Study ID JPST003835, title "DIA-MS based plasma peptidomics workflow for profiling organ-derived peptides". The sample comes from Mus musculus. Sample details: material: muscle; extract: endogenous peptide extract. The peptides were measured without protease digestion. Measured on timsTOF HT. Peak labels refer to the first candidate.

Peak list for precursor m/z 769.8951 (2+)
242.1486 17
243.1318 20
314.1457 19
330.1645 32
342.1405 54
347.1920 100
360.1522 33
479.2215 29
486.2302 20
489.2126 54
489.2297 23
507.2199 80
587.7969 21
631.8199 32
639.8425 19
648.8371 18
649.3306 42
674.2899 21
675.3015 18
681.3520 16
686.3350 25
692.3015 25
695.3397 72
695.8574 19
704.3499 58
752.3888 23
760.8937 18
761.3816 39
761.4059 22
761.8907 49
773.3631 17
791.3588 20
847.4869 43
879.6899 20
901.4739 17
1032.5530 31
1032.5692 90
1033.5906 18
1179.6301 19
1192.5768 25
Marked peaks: 242.1486 -> y2-H2O, 243.1318 -> y2-NH3, 330.1645 -> y3-NH3, 342.1405 -> b5-H2O, 347.1920 -> y3, 360.1522 -> b5, 479.2215 -> a6, 489.2126 -> b6-H2O, 507.2199 -> b6, 587.7969 -> b13-H2O++, 674.2899 -> b8-H2O, 692.3015 -> b8, 695.3397 -> b15-H2O++, 704.3499 -> b15++, 760.8937 -> prec-H2O++, 761.3816 -> prec-NH3++, 773.3631 -> b9-H2O, 791.3588 -> b9, 847.4869 -> y8, 1032.5692 -> y10, 1179.6301 -> y11, 1192.5768 -> b13
Interpretation: SGGSAFGQVKSSVSQI
Assignment confidence: probable
Modifications: none
Elemental formula: C65H107N19O24
Precursor error: +1.3 ppm
Matched intensity: 67%
Bonds covered: 6 of 15
Measured neutral mass: 1537.776 Da
Order not fixed by the main ion series: S1-A5, G7-Q8, K10-V13, S14-Q15